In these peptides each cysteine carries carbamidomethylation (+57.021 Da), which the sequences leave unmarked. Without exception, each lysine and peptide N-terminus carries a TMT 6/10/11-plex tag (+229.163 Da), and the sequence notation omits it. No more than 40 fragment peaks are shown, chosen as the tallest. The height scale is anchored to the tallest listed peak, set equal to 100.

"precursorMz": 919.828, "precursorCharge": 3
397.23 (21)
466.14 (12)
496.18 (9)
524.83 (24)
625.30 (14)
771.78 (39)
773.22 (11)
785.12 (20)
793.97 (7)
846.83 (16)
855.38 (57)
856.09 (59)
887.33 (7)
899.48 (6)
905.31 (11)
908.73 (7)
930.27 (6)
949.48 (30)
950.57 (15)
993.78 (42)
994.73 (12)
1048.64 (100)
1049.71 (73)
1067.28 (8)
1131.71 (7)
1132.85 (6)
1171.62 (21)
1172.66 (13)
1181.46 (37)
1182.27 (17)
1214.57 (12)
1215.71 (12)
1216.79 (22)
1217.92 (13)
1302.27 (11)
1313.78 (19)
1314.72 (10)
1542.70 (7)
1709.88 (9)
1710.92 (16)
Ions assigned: 397.23 -> y3, 496.18 -> y4, 524.83 -> b7(2+), 625.30 -> y5, 771.78 -> y14(2+), 785.12 -> b13-H2O(2+), 793.97 -> b13(2+), 855.38 -> y16(2+), 887.33 -> b15(2+), 905.31 -> y17(2+), 949.48 -> b6, 950.57 -> b6 iso1, 993.78 -> b17(2+), 1048.64 -> b7, 1049.71 -> b7 iso1, 1067.28 -> b18(2+), 1131.71 -> b19(2+), 1171.62 -> y10, 1172.66 -> y10 iso1, 1181.46 -> b20(2+), 1216.79 -> b9, 1217.92 -> b9 iso1, 1313.78 -> b10, 1314.72 -> b10 iso1, 1709.88 -> y16
ID: LYQTTLVPAPTTAGENVFEVQIH, 90%
Formula: C123[13C]4H198N29[15N]O38
Theoretical neutral mass: 2756.4588 Da
Backbone bonds with an ion: 10 of 22
Cleavage: one end was not made by the enzyme
Order not shown by the fragments: L1-L6, P8-A9, T11-A13, G14-E15, N16-V17, Q21-H23

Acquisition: Taxonomy: Paratrimastix pyriformis. Recorded for this sample: material: cells; tmt channels: differential centrifugation subcellular fractions (LOPIT). Peptides were generated by digestion with trypsin. Acquisition details: instrument Orbitrap Fusion, fragmentation CID. Low-resolution MS/MS; allow 0.5 m/z on fragment masses.